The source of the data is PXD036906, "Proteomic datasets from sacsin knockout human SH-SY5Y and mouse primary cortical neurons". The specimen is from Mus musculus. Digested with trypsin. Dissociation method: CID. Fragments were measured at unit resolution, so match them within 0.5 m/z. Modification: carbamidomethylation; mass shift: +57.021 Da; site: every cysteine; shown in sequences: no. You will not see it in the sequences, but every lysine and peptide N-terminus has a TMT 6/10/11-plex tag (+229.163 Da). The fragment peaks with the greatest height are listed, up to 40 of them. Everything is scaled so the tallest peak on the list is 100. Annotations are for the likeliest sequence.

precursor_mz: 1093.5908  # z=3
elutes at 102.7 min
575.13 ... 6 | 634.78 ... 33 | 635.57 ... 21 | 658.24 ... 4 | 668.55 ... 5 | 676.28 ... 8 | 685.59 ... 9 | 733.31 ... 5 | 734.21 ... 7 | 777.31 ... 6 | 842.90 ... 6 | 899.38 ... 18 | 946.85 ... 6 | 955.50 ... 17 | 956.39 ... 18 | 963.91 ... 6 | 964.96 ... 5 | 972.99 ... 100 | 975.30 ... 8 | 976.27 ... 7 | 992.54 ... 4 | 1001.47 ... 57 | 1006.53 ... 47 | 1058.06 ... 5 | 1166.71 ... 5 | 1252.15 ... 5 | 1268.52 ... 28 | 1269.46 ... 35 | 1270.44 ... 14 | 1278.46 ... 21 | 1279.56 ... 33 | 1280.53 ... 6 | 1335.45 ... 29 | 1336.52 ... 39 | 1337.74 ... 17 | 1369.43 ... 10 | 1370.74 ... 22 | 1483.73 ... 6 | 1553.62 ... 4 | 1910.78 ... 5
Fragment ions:
y5 575.13
y9 975.30
y12 1268.52
y12++ 634.78
y13 1369.43
y13++ 685.59
y19++ 972.99
y20++ 1001.47
y21++ 1058.06
y25++ 1252.15
b6 777.31
b11 1278.46
b12 1335.45
b17++ 899.38
b18++ 955.50
b19++ 1006.53
y13-H2O++ 676.28
Candidates, best first: {"NFSGAASTSLLGPPPGLLTPPVATDLSQNAR": 0.90}
Modified residues: only the fixed ones | Theoretical neutral mass: 3277.7509 Da | Share of listed intensity explained: 59% | Neutral mass: 3277.751 Da | Order taken from the database: N1-A6, S7-L10, P13-L17, P20-V22, A23-L26, S27-R31